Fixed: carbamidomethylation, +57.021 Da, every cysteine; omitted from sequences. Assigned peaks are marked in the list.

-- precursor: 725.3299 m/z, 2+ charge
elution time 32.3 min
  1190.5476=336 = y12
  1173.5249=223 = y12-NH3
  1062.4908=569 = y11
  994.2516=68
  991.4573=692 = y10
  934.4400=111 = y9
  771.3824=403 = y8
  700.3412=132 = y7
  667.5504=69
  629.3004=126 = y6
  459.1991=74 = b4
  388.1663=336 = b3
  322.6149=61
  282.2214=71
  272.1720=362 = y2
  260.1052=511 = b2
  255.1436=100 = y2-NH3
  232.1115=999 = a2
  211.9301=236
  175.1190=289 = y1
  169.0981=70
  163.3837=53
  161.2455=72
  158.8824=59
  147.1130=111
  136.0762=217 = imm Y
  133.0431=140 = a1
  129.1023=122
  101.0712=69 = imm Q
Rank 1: CVQAGYAAGNGEPR, almost certain, 99%
Calculated monoisotopic mass: 1448.6467 Da | Precursor mass error: -1.0 ppm | Backbone bonds with an ion: 9 of 13 | Order not fixed by the main ion series: C1-V2, G9-E12

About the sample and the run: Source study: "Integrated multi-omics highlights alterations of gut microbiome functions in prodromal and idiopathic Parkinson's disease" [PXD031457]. Multi-omics study (metagenomics, metatranscriptomics, metabolomics and metaproteomics) of fecal microbiomes from people with Parkinson's disease, people with idiopathic REM sleep behaviour disorder (a prodrome of Parkinson's disease) and healthy controls. These runs are label-free metaproteomics of stool samples, aimed at functional differences of the gut microbiome between the groups. Experimental condition: organism: human gut metagenome; material: feces. enzyme=trypsin. What were the spectra measured on? Q Exactive HF.